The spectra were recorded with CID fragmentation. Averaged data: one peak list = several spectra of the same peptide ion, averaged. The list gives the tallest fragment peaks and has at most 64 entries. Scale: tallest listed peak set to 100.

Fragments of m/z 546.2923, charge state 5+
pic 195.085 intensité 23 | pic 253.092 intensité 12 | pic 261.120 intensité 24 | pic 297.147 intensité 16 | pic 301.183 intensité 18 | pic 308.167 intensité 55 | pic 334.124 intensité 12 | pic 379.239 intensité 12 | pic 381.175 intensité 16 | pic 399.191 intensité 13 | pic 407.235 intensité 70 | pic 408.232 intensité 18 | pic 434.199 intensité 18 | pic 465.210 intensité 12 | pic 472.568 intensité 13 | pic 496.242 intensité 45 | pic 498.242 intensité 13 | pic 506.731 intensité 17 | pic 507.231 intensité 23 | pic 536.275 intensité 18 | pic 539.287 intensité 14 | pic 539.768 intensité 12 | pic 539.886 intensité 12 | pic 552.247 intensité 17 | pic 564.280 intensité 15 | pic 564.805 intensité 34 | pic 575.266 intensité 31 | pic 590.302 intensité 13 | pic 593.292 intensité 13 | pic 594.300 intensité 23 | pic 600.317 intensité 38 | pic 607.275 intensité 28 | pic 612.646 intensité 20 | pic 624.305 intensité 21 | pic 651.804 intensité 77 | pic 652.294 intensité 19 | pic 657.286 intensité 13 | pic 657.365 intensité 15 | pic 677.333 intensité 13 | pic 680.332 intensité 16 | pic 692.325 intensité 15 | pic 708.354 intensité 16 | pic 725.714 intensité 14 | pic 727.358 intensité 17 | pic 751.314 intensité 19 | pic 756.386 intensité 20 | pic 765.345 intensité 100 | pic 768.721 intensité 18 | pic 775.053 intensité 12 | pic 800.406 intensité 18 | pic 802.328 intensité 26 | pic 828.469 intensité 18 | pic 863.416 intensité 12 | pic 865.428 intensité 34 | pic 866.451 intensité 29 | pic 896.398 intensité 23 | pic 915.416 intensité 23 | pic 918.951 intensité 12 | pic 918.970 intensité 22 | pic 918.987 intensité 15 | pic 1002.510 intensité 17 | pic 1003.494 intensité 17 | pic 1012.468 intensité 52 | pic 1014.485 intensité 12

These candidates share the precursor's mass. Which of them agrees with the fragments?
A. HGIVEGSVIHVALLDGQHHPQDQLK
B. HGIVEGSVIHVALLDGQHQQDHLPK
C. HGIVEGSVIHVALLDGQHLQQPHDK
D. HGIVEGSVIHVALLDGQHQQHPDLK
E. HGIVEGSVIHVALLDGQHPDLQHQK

Which one? C, HGIVEGSVIHVALLDGQHLQQPHDK. The b and y ion matches total 17 for A, 17 for B, 20 for C, 17 for D and 17 for E.

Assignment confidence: 0.99
Peak identities: {"b2+": 195.085, "internal HD": 253.092, "b6++": 297.147, "b3+": 308.167, "a4+": 379.239, "y3-H2O+": 381.175, "y3+": 399.191, "b4+": 407.235, "b4+ M+1": 408.232, "y12+++": 472.568, "y4+": 496.242, "b5+": 536.275, "b11++": 564.805, "b6+": 593.292, "y10++": 594.300, "b12++": 600.317, "y5-NH3+": 607.275, "y16+++": 612.646, "y5+": 624.305, "y11++": 651.804, "y11++ M+1": 652.294, "b7+": 680.332, "y12++": 708.354, "y13-NH3++": 756.386, "y14++": 800.406, "y7+": 865.428, "y8+": 1002.510}